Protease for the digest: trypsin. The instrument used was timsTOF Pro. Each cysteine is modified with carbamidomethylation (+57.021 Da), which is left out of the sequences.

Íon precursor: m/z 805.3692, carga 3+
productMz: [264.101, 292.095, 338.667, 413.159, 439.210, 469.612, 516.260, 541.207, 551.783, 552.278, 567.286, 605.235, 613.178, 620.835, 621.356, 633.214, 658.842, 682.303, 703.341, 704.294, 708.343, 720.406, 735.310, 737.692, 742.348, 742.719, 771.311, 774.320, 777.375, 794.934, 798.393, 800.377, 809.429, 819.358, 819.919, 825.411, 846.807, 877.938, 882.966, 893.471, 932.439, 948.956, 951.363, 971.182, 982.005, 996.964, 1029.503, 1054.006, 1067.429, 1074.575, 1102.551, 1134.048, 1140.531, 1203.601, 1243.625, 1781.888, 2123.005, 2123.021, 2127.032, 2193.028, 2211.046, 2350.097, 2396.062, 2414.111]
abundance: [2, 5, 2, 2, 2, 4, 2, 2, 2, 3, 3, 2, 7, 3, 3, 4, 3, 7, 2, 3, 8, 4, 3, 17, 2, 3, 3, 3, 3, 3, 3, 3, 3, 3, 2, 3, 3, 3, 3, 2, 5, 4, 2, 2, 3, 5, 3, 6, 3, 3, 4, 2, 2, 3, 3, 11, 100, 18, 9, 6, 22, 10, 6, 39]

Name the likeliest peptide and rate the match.
M(ox)GSPEDFGNFITAVIHEGSFDK [99%]

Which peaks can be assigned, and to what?
264.101 = a3+, 292.095 = b3+, 516.260 = y9++, 551.783 = y10++, 633.214 = b6+, 658.842 = y12++, 682.303 = y6+, 708.343 = y19+++, 819.358 = y7+, 932.439 = y8+, 948.956 = y17++, 951.363 = b9+, 1102.551 = y10+, 1134.048 = y21++, 1203.601 = y11+, 1781.888 = y16+, 2123.005 = y19+, 2193.028 = y20-NH3+